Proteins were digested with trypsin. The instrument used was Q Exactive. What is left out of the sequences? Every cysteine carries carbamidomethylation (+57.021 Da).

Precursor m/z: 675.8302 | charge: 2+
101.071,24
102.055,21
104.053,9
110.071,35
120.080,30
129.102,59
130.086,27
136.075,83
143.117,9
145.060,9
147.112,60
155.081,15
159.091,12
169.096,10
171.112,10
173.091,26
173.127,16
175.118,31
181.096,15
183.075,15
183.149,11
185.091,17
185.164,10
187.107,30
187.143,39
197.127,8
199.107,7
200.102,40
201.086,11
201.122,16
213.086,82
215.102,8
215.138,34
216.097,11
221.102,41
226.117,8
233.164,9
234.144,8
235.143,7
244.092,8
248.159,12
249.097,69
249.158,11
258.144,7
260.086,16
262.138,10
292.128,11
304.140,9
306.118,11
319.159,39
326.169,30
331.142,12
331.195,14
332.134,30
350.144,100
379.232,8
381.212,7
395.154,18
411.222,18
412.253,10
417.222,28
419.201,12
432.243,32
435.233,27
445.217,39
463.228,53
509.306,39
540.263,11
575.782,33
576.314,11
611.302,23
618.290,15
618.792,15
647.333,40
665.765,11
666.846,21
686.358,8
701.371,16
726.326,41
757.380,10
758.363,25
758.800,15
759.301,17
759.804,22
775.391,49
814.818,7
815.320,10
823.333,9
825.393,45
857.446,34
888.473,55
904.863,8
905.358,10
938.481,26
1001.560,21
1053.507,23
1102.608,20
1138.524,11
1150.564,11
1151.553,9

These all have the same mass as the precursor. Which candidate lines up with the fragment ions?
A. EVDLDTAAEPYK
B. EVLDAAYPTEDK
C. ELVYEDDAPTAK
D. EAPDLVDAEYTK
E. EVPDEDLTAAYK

EAPDLVDAEYTK, labeled D.

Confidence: highly likely, 90%
Identified fragments: [(102.055, "a1"), (129.102, "y1-H2O"), (130.086, "y1-NH3"), (136.075, "immonium Y"), (147.112, "y1"), (173.091, "a2"), (183.075, "b2-H2O"), (201.086, "b2"), (248.159, "y2"), (326.169, "int(PDL)"), (395.154, "b4-H2O"), (411.222, "y3"), (540.263, "y4"), (575.782, "y10 2+"), (611.302, "y5"), (726.326, "y6"), (825.393, "y7"), (938.481, "y8"), (1053.507, "y9"), (1150.564, "y10")]